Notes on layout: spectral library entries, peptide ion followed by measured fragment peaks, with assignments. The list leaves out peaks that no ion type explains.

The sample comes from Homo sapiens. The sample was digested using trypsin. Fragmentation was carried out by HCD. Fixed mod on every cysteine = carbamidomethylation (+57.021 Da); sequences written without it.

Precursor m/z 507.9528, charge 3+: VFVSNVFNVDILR
1. mass=120.081 | I=100 | annotation=immonium F
2. mass=158.092 | I=3 | annotation=y1-NH3
3. mass=169.097 | I=5 | annotation=VS-H2O internal
4. mass=175.119 | I=21 | annotation=y1
5. mass=186.124 | I=3 | annotation=NV-CO internal
6. mass=187.108 | I=4 | annotation=VS internal
7. mass=199.180 | I=8 | annotation=IL-CO internal
8. mass=202.082 | I=5 | annotation=SN internal
9. mass=214.119 | I=4 | annotation=NV internal
10. mass=219.149 | I=26 | annotation=a2
11. mass=227.176 | I=7 | annotation=IL internal
12. mass=247.143 | I=19 | annotation=b2
13. mass=262.118 | I=5 | annotation=FN internal
14. mass=271.174 | I=4 | annotation=y2-NH3
15. mass=288.202 | I=6 | annotation=y2
16. mass=301.149 | I=17 | annotation=VSN internal
17. mass=401.286 | I=36 | annotation=y3
18. mass=516.313 | I=56 | annotation=y4
19. mass=530.261 | I=6 | annotation=b5-NH3
20. mass=547.287 | I=8 | annotation=b5
21. mass=615.382 | I=21 | annotation=y5
22. mass=629.332 | I=5 | annotation=b6-NH3
23. mass=646.351 | I=7 | annotation=b6
24. mass=712.396 | I=5 | annotation=y6-NH3
25. mass=729.422 | I=36 | annotation=y6
26. mass=859.473 | I=5 | annotation=y7-NH3
27. mass=876.491 | I=8 | annotation=y7
Conf.: very high, 99%